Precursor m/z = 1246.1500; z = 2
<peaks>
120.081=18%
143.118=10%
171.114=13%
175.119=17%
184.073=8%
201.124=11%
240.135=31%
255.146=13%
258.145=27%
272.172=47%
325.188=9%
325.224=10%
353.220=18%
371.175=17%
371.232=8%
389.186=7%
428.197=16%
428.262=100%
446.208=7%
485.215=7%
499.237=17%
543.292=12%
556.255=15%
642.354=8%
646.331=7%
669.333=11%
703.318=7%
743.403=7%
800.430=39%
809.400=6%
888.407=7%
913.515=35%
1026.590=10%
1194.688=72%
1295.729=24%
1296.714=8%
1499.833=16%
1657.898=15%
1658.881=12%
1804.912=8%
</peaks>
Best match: GLSLMGGAFGTGFTPAILGTVDGVPR (99%)
Modified residues: none; Chemical formula: C112H179N29O33S; Monoisotopic mass: 2490.2941 Da; Share of listed intensity explained: 78%; Residues the ladder does not order: G1-L2, M5-F9, G10-T11, G12-F13, P15-A16, G23-V24
Peak annotations:
<peaks>
120.081=18% "imm F"
143.118=10% "a2"
171.114=13% "b2"
175.119=17% "y1"
184.073=8% "unassigned"
201.124=11% "internal LS"
240.135=31% "b3-H2O"
255.146=13% "y2-NH3"
258.145=27% "b3"
272.172=47% "y2"
325.188=9% "unassigned"
325.224=10% "unassigned"
353.220=18% "b4-H2O"
371.175=17% "unassigned"
371.232=8% "b4"
389.186=7% "internal SLMG"
428.197=16% "unassigned"
428.262=100% "y4"
446.208=7% "unassigned"
485.215=7% "unassigned"
499.237=17% "unassigned"
543.292=12% "y5"
556.255=15% "unassigned"
642.354=8% "y6"
646.331=7% "unassigned"
669.333=11% "b8-H2O"
703.318=7% "unassigned"
743.403=7% "y7"
800.430=39% "y8"
809.400=6% "unassigned"
888.407=7% "unassigned"
913.515=35% "y9"
1026.590=10% "y10"
1194.688=72% "y12"
1295.729=24% "y13"
1296.714=8% "unassigned"
1499.833=16% "y15"
1657.898=15% "y17"
1658.881=12% "unassigned"
1804.912=8% "unassigned"
</peaks>

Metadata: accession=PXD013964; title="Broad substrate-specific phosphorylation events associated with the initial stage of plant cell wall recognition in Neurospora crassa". The sample was obtained from Neurospora crassa. The sample: strain: FGSC 2489; genotype: wild type; medium: Vogel's salts, pre-grown on 2% sucrose; treatment: D-xylose; dose: 2 mM; time: 2 minute. The enzyme used for digestion was trypsin. Instrument of acquisition: Q Exactive.